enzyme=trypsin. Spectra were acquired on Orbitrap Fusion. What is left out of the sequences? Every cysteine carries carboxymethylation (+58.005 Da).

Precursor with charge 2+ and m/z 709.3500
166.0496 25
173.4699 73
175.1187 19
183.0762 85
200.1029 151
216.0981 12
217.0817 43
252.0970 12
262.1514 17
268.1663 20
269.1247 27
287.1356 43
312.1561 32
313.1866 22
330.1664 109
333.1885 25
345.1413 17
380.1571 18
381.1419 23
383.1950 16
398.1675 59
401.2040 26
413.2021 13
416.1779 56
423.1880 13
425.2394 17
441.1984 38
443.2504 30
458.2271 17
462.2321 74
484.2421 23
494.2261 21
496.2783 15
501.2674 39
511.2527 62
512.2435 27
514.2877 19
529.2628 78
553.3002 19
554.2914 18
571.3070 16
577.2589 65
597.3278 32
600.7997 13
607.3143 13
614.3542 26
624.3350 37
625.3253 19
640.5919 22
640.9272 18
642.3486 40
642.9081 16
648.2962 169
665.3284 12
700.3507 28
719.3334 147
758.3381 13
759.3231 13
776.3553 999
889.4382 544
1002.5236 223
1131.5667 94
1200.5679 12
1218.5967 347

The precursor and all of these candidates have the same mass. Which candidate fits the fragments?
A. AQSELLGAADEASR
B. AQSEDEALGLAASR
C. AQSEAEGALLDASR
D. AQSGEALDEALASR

Choice A, AQSELLGAADEASR. Per candidate, the matched b and y ions number 17 for A, 9 for B, 9 for C and 7 for D.

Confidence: 99%
Marked peaks:
175.1187	y1
262.1514	y2
333.1885	y3
462.2321	y4
577.2589	y5
648.2962	y6
719.3334	y7
776.3553	y8
889.4382	y9
1002.5236	y10
1131.5667	y11
1218.5967	y12
200.1029	b2
287.1356	b3
416.1779	b4
529.2628	b5
642.3486	b6
758.3381	y8-H2O
759.3231	y8-NH3
600.7997	y12-H2O 2+
183.0762	b2-NH3
269.1247	b3-H2O
398.1675	b4-H2O
511.2527	b5-H2O
624.3350	b6-H2O
625.3253	b6-NH3
501.2674	a5
614.3542	a6
700.3507	precursor-H2O 2+
216.0981	QS internal
217.0817	SE internal
312.1561	SEL-H2O internal
313.1866	LGAA internal
330.1664	SEL internal
345.1413	QSE internal
443.2504	SELL internal
458.2271	QSEL internal